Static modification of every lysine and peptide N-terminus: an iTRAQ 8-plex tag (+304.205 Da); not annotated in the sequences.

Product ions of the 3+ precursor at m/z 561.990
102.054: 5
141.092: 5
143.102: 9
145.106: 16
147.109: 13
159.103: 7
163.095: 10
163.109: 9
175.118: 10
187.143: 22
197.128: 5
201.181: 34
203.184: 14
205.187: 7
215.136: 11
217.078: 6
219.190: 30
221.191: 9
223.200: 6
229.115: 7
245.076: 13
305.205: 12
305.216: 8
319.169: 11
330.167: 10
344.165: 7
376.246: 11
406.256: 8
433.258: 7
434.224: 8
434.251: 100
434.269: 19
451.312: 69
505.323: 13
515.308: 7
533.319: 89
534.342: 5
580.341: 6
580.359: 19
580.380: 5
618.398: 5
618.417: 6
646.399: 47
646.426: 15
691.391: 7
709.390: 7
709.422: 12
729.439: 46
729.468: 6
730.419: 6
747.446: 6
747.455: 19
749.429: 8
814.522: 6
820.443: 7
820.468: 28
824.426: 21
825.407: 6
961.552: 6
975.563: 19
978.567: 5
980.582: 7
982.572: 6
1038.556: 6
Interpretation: EVLTLDEEK (99%)
Explained intensity: 57%; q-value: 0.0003; Protein match: 5-methylthioadenosine/S-adenosylhomocysteine deaminase (mtaD, A0A097QS39); Protein's organism: Thermococcus eurythermalis; Measured neutral mass: 1682.948 Da; Stretches of unproven order: none
Fragment matches: {"451.31": "y1", "580.36": "y2", "709.39": "y3", "824.43": "y4", "1038.56": "y6", "434.25": "b1", "533.32": "b2", "646.40": "b3", "747.46": "b4", "975.56": "b6", "691.39": "y3-H2O", "515.31": "b2-H2O", "729.44": "b4-H2O", "406.26": "a1", "505.32": "a2", "618.42": "a3", "187.14": "int(LT-CO)", "197.13": "int(LT-H2O)", "215.14": "int(LT)", "217.08": "int(DE-CO)", "229.12": "int(LD)", "245.08": "int(DE)", "102.05": "immonium E"}

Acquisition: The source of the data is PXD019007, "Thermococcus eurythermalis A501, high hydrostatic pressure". Derived from Thermococcus eurythermalis. Experimental condition: strain: A501; material: cells; medium: Thermococcales rich medium; genome: CP008887-CP008888. Enzymatic digestion was performed using trypsin. The mass spectrometer was TripleTOF 5600.